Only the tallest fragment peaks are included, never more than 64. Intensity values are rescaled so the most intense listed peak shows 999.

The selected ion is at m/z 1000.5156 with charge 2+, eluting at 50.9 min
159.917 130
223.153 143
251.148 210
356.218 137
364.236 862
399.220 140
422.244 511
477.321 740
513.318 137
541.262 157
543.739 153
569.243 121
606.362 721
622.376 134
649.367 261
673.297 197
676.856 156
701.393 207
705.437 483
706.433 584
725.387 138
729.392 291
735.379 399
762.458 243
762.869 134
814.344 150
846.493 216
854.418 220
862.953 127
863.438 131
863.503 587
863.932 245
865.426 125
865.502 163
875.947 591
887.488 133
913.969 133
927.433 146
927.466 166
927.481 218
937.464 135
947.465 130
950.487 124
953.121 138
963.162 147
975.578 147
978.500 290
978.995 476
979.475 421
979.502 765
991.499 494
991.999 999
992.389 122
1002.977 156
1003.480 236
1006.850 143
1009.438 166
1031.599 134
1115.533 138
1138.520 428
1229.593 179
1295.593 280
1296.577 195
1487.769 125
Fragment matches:
422.244: y3
735.379: y6
1295.593: y12
251.148: b2
364.236: b3
477.321: b4
606.362: b5
705.437: b6
762.458: b7
863.503: b8
1031.599: b10
863.438: b16++
927.466: b17++
854.418: b16-H2O++
223.153: a2
991.499: precursor-H2O++
991.999: precursor-NH3++
356.218: internal-IIE
863.932: b16++ iso1
Peptide: LHIIEVGTPAPDNQAFQK with a sodium ion in place of a proton (+21.982 Da); the site is not settled
Conf.: 0.65
Other candidates: LHILEVGTPAPDNQAFQK plus a sodium ion in place of a proton (+21.982 Da), site not determined (prob. 0.25)
Measured neutral mass: 1999.017 Da

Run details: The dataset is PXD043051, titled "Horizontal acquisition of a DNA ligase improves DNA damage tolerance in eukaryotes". Biological source: Adineta vaga. Sample conditions: material: whole animal soluble protein extract. The proteins were cleaved with trypsin. The peptides were measured on timsTOF Pro.